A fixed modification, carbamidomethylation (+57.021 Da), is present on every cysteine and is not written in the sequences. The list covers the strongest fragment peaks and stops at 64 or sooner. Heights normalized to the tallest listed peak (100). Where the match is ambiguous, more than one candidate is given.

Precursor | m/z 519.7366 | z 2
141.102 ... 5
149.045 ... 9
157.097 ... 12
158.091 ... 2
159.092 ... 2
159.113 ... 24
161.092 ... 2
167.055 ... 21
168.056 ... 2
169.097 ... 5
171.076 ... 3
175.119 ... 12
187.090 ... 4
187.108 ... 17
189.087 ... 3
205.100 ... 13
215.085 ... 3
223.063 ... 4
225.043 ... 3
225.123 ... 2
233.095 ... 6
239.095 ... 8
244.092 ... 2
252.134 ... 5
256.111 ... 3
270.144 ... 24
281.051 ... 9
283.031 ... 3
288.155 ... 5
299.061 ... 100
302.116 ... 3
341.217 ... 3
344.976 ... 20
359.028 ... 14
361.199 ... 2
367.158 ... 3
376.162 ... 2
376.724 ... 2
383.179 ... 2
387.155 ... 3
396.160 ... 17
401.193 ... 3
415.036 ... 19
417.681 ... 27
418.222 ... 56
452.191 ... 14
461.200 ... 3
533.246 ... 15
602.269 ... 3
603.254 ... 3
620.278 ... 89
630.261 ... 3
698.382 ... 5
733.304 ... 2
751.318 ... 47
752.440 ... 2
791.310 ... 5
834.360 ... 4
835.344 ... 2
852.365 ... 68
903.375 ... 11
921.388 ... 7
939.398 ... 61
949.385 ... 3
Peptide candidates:
1. VSTMSDGWR: 0.99
Modified residues: none
Mass error: -1.3 ppm
Intensity explained: 61%
Source protein: BTB/POZ domain-containing protein KCTD17 (KCTD17, Q8N5Z5)
Species: Homo sapiens
Measured neutral mass: 1037.459 Da
Order taken from the database: none
Peak assignments: y1-NH3 = 158.091; Imm-W = 159.092; a2 = 159.113; ST-CO internal = 161.092; b2-H2O = 169.097; ST-H2O internal = 171.076; y1 = 175.119; b2 = 187.108; ST internal = 189.087; TM-CO internal = 205.100; TM-H2O internal = 215.085; TM internal = 233.095; b3-H2O = 270.144; b3 = 288.155; y2 = 361.199; y6-H2O²⁺ = 367.158; y6²⁺ = 376.162; y7-H2O²⁺ = 417.681; y3 = 418.222; y8-H2O²⁺ = 461.200; y4 = 533.246; y5-H2O = 602.269; y5 = 620.278; y6-H2O = 733.304; y6 = 751.318; y7-H2O = 834.360; y7-NH3 = 835.344; y7 = 852.365; y8-H2O = 921.388; y8 = 939.398

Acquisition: Species: Homo sapiens. Fragmentation was carried out by HCD.